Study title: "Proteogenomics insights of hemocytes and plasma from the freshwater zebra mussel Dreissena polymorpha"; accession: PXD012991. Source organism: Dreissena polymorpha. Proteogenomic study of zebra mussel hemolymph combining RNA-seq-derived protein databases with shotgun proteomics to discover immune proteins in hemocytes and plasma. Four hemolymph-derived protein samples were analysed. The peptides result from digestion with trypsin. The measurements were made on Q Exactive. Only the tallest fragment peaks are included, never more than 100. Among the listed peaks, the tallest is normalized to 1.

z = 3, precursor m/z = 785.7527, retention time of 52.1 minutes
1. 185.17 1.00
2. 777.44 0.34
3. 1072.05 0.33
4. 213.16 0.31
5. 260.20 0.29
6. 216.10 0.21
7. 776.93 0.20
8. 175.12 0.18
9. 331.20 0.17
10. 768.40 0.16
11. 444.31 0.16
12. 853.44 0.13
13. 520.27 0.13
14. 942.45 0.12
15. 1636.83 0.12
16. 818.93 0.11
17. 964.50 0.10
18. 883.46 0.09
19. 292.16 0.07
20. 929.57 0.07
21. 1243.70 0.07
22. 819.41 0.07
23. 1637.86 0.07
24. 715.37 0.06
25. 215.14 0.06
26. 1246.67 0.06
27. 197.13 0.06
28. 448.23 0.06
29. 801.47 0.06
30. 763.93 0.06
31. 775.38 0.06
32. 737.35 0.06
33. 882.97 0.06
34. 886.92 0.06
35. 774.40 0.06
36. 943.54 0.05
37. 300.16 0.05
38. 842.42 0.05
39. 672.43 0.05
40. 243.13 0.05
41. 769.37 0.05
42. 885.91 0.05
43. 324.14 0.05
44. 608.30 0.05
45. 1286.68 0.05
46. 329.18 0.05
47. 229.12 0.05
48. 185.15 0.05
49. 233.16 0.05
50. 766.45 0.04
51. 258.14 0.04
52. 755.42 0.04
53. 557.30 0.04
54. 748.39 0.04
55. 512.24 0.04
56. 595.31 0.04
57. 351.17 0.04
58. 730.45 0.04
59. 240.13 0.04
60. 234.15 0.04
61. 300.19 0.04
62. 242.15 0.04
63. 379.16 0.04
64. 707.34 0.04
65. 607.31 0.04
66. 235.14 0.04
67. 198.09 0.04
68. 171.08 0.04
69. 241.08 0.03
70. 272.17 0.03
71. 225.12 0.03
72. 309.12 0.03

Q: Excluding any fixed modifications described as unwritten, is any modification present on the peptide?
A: The answer is no.

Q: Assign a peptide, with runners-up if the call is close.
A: LVSGAYKTEYGQEKEIDAIIK
Conf.: 0.99
Could also be: n/a

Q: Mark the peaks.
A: 185.17 a2+, 198.09 int(SGA-H2O), 213.16 b2+, 215.14 int(EI-CO), 216.10 int(SGA), 225.12 int(EI-H2O), 229.12 int(ID), 240.13 int(EK-H2O), 243.13 int(EI), 258.14 int(EK), 260.20 y2+, 292.16 int(YK), 300.16 int(IDA), 300.19 b3+, 379.16 int(SGAY), 444.31 y4+, 672.43 y6+, 768.40 y13++, 769.37 b14-NH3++, 801.47 y7+, 818.93 y14++, 842.42 b15++, 882.97 y15++, 929.57 y8+, 964.50 y16++, 1072.05 y19++, 1243.70 y11+, 1636.83 y14+